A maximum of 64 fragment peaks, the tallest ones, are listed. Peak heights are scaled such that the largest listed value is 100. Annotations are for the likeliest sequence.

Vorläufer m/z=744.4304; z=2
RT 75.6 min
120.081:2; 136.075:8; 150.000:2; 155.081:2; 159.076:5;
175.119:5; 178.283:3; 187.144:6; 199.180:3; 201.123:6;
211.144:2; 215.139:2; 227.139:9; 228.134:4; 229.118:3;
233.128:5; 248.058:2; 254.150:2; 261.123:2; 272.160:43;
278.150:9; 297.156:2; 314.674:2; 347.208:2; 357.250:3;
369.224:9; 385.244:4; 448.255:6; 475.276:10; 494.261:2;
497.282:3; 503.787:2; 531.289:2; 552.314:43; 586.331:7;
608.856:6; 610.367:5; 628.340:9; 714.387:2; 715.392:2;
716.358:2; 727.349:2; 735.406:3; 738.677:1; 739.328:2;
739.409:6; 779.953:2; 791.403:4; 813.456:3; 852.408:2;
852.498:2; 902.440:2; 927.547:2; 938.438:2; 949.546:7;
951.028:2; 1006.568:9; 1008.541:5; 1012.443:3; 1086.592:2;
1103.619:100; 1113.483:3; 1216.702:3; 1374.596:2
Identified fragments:
175.119	y1 +R
369.224	y3 +PP
497.282	y4 +Q
610.367	y5 +L
739.409	y6 +E
852.498	y7 +L
949.546	y8 +P
475.276	y8++
1006.568	y9 +G
503.787	y9++
1103.619	y10 +P
552.314	y10++
608.856	y11++ +L
159.076	b2 +SA
272.160	b3 +L
385.244	b4 +L
1216.702	b12
1086.592	y10-NH3
254.150	b3-H2O
357.250	a4
155.081	PG internal
211.144	LP internal
494.261	PGPLE internal
Proposed peptide: SALLPGPLELQPPR - almost certain
PTMs: none
Chemical formula: C68H114N18O19
Precursor error: -3.0 ppm
Intensity explained: 66%
Backbone bonds with an ion: 12 of 13
From protein: Phosphatidylinositol 3,4,5-trisphosphate 5-phosphatase 2 (INPPL1, O15357)
Protein positions: 1143-1156
Species: Homo sapiens
Precursor neutral mass: 1486.846 Da
Order taken from the database: S1-A2

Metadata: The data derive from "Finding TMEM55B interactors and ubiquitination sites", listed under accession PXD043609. This sample is of Homo sapiens origin. Recorded for this sample: strain: U2OS; material: cells; genotype: overexpression of TMEM55B-GFP; extract: GFP immunoprecipitation, gel bands. Cleavage enzyme: trypsin. Recorded with HCD fragmentation (instrument: Orbitrap Fusion Lumos).